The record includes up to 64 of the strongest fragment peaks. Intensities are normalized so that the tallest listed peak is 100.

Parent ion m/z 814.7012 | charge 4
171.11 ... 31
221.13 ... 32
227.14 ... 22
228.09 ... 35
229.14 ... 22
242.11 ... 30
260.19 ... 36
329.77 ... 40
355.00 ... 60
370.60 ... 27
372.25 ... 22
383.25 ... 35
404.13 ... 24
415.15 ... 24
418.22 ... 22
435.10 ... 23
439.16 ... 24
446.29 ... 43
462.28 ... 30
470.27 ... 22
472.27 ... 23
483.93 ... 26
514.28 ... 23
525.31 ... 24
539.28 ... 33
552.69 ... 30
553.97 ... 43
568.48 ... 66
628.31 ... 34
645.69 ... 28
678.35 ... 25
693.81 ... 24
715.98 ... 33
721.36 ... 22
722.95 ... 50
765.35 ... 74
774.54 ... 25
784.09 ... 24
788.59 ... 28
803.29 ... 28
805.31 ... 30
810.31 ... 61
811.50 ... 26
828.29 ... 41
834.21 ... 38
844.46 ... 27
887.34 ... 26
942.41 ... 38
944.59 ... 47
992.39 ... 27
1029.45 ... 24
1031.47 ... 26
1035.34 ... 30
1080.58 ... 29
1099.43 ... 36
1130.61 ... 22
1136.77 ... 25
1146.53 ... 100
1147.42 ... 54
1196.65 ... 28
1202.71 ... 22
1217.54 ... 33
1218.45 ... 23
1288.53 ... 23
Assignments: y2 at 260.19, y4 at 446.29, y7 at 774.54, y8 at 887.34, y9 at 944.59, y10 at 1031.47, y11 at 1146.53, y12 at 1217.54, y13 at 1288.53, b5 at 470.27, b9 at 828.29, y2-18 at 242.11, precursor-18^4+ at 810.31, y11 isotope at 1147.42, y12 isotope at 1218.45
Interpretation: VEGLATVASIYPEVIQVVVAADSGINTIADLK
How sure: fairly confident, 90%
Elemental formula: C146H243N35O48
Theoretical neutral mass: 3254.7650 Da
Precursor error: +3.3 ppm
Share of listed intensity explained: 28%
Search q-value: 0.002
Protein: TRAP transporter solute receptor, TAXI family (HMPREF0389_00704, D6GPT1)
Organism: Filifactor alocis
Observed mass: 3254.776 Da
Residues the ladder does not order: V1-A5, T6-S9, I10-V19, N26-I28, A29-D30, L31-K32

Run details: organism=Filifactor alocis. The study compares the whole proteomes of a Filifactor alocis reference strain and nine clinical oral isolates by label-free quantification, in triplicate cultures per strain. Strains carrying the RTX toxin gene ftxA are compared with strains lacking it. Protein cleavage by trypsin. Mass spectrometer Orbitrap Fusion, fragmentation HCD. The fragment scans are low resolution (about ±0.5 m/z).